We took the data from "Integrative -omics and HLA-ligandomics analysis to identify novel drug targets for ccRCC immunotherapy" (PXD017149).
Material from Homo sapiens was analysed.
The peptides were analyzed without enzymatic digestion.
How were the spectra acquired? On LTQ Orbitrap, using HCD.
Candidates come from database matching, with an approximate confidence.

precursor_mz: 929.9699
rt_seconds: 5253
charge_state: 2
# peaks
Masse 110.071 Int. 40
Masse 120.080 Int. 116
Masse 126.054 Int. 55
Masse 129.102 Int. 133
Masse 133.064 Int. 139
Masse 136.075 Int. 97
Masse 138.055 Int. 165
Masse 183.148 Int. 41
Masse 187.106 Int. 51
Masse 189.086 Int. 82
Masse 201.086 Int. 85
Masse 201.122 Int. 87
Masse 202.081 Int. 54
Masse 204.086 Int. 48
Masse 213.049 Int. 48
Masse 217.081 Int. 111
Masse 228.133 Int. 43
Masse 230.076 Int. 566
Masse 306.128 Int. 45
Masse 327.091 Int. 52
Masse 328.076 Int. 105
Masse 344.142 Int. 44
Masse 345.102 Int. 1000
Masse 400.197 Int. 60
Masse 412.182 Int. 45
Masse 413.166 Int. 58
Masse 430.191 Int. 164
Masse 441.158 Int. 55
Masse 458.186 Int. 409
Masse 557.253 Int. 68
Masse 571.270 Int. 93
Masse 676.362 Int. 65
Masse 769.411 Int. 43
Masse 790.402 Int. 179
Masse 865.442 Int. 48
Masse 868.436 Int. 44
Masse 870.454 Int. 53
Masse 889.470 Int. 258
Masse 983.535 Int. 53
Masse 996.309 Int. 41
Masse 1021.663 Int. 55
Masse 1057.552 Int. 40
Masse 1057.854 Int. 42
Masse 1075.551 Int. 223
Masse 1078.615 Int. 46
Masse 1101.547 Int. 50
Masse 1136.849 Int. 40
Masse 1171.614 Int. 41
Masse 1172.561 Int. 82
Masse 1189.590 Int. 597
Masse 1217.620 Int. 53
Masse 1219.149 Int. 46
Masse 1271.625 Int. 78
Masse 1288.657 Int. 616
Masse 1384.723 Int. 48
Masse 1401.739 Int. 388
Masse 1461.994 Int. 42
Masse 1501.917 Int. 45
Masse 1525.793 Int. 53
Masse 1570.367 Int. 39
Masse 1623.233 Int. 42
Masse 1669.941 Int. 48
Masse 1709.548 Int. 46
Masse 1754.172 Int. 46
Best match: NDDIIVNWVNRTLSEA (99%)
PTMs: none; Theoretical neutral mass: 1857.9221 Da; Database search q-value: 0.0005
Identified fragments: 189.086 SE-28 internal, 201.086 y2-18, 201.122 LS internal, 202.081 a2, 213.049 b2-17, 217.081 SE internal, 230.076 b2, 306.128 y3, 327.091 b3-18, 328.076 b3-17, 344.142 DDI internal, 345.102 b3, 400.197 VNW internal, 430.191 a4, 441.158 b4-17, 458.186 b4, 571.270 b5, 676.362 y6, 790.402 y7, 889.470 y8, 1075.551 y9, 1172.561 y10-17, 1189.590 y10, 1271.625 y11-17, 1288.657 y11, 1384.723 y12-17, 1401.739 y12